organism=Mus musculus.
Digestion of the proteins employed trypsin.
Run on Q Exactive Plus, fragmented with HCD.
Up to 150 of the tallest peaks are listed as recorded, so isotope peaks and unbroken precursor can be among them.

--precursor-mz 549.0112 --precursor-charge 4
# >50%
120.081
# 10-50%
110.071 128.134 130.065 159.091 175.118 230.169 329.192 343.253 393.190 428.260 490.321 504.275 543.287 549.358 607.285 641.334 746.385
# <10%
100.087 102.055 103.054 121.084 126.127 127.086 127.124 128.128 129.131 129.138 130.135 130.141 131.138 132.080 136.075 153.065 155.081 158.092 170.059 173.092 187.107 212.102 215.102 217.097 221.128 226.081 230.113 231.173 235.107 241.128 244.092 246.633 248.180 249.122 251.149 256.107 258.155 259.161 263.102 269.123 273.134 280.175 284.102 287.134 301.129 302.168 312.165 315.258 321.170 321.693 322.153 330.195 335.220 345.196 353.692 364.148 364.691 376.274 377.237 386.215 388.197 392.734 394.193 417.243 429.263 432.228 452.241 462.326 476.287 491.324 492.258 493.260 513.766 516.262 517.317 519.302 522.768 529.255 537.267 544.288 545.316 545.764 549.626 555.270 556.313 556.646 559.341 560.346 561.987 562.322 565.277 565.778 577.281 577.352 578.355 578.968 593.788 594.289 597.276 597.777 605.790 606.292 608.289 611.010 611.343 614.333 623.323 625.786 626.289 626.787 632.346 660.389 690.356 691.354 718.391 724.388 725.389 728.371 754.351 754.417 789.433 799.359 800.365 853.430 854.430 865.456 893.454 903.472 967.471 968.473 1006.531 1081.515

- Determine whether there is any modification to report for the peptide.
  Yes. Reportable: a TMT 6/10/11-plex tag on the N-terminus, oxidation on M4 and oxidation on M16.

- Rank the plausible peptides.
  (+229.16)-LFSM(+15.99)ENWGGATFDVAM(+15.99)R
Match confidence: near certain

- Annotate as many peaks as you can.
  102.055 = imm. E; 120.081 = imm. F; 121.084 = imm. F isotope; 126.127 = reporter; 127.124 = reporter; 128.128 = reporter; 128.134 = reporter; 129.131 = reporter; 129.138 = reporter; 130.135 = reporter; 130.141 = reporter; 131.138 = reporter; 153.065 = y2-NH3++; 155.081 = internal AT-H2O; 158.092 = y1-NH3; 159.091 = imm. W; 173.092 = internal AT; 175.118 = y1; 187.107 = internal DV-CO; 212.102 = internal GAT-H2O; 215.102 = internal DV; 217.097 = internal FS-H2O; 221.128 = internal TF-CO; 226.081 = internal EN-H2O; 230.113 = internal GAT; 230.169 = whole tag; 231.173 = whole tag isotope; 235.107 = internal FS; 244.092 = internal EN; 246.633 = y4++; 249.122 = internal TF; 258.155 = y2-CH4SO; 263.102 = internal FD; 273.134 = internal NW-CO; 287.134 = internal GGAT; 301.129 = internal NW; 315.258 = a1; 322.153 = y2; 329.192 = y3-CH4SO; 330.195 = y3-CH4SO isotope; 343.253 = b1; 364.148 = internal TFD; 393.190 = y3; 394.193 = y3 isotope; 428.260 = y4-CH4SO; 429.263 = y4-CH4SO isotope; 462.326 = a2; 490.321 = b2; 491.324 = b2 isotope; 492.258 = y4; 493.260 = y4 isotope; 543.287 = y5-CH4SO; 544.288 = y5-CH4SO isotope; 559.341 = b3-H2O; 560.346 = b3-H2O isotope; 577.352 = b3; 578.355 = b3 isotope; 607.285 = y5; 608.289 = y5 isotope; 660.389 = b4-CH4SO; 690.356 = y6-CH4SO; 691.354 = y6-CH4SO isotope; 724.388 = b4; 725.389 = b4 isotope; 754.351 = y6; 789.433 = b5-CH4SO; 853.430 = b5; 854.430 = b5 isotope; 903.472 = b6-CH4SO; 967.471 = b6; 968.473 = b6 isotope

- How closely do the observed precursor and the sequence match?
  Theory gives m/z 549.0131; the error is then -3.5 ppm.

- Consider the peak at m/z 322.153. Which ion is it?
  The peak at m/z 322.153 is assigned to y2, which represents the last 2 residues (MR), charge 1+.